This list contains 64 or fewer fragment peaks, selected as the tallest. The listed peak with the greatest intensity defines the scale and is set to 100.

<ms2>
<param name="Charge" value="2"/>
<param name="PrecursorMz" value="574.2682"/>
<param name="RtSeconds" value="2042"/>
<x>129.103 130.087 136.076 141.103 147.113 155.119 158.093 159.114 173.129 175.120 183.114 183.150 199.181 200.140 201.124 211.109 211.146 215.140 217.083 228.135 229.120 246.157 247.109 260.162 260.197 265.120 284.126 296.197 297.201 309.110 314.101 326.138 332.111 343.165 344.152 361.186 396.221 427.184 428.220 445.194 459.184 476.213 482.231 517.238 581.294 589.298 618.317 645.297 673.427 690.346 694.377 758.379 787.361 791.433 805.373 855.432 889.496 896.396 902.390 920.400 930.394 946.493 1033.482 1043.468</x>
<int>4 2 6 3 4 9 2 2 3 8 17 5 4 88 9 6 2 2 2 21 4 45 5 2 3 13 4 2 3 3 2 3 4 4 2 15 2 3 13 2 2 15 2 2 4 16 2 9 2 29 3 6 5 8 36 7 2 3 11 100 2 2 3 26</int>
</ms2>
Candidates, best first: {"NLDDTIDDAR": "near certain"}
Formula: C45H74N14O21; Error: +5.7 ppm; Matched intensity: 66%; Measured neutral mass: 1146.522 Da; Residues whose order the peaks leave open: none
Labelled peaks: 175.120 y1, 246.157 y2, 361.186 y3, 476.213 y4, 589.298 y5, 690.346 y6, 805.373 y7, 920.400 y8, 1033.482 y9, 228.135 b2, 343.165 b3, 158.093 y1-NH3, 459.184 y4-NH3, 211.109 b2-NH3, 326.138 b3-NH3, 200.140 a2, 201.124 int(LD-CO), 215.140 int(TI), 217.083 int(DT), 229.120 int(LD), 314.101 int(DDT-H2O), 332.111 int(DDT), 445.194 int(LDDT)

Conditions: The peptides result from digestion with trypsin. Data acquired on Orbitrap Fusion Lumos.